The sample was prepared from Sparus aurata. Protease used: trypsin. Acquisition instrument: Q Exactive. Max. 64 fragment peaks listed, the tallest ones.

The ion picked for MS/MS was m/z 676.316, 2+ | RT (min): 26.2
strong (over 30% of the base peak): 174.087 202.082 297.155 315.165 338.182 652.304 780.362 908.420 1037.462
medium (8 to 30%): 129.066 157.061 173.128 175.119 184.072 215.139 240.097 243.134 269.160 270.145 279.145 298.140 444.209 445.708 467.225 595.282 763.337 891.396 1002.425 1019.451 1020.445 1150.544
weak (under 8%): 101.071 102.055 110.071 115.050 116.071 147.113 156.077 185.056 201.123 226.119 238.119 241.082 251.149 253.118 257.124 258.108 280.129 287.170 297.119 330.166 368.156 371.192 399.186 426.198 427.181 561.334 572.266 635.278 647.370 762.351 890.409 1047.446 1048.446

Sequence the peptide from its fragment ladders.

Neutral precursor mass: 1350.617 Da, from m/z 676.316 at charge 2+.

Stepping through the y ions from the C-terminus, beginning from water plus a proton (19.018):
y1 175.119: +156.101 = R
y2 338.182: +163.063 = Y
y3 467.225: +129.043 = E
y4 595.282: +128.057 = Q
y5 652.304: +57.022 = G
y6 780.362: +128.058 = Q
y7 908.420: +128.058 = Q
y8 1037.462: +129.042 = E
y9 1150.544: +113.082 = L/I
The whole peptide (MH+) lies 201.08 above the last y ion, matching a gap (could be N + S, in either order)

b series, N-terminal end first, starting from the mass of a proton (1.007):
b2 202.082: +201.075 = a gap (could be N + S, in either order)
b3 315.165: +113.083 = L/I
b4 444.209: +129.044 = E
b5 572.266: +128.057 = Q

Partial sequence: [201.075]LEQQGQEYR. Read L as L or I.

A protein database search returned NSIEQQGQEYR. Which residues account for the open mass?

NS accounts for the 201.075 gap (calc. 201.075).
Peptide mass: 1350.616 Da (calculated).

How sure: firm
Assignments: immonium Q 101.07, immonium E 102.06, internal SI-CO 173.13, a2 174.09, y1 175.12, b2-H2O 184.07, b2-NH3 185.06, internal SI 201.12, b2 202.08, internal IE-CO 215.14, internal EQ-H2O 240.10, internal IE 243.13, internal QQ 257.12, internal EQ 258.11, a3 287.17, b3-H2O 297.16, b3-NH3 298.14, b3 315.17, internal SIE 330.17, y2 338.18, internal IEQ 371.19, b4-H2O 426.20, b4-NH3 427.18, b4 444.21, y7-H2O^2 445.71, y3 467.23, b5 572.27, y4 595.28, y5-NH3 635.28, y5 652.30, y6-H2O 762.35, y6-NH3 763.34, y6 780.36, y7-H2O 890.41, y7-NH3 891.40, y7 908.42, y8-H2O 1019.45, y8-NH3 1020.45, y8 1037.46, y9 1150.54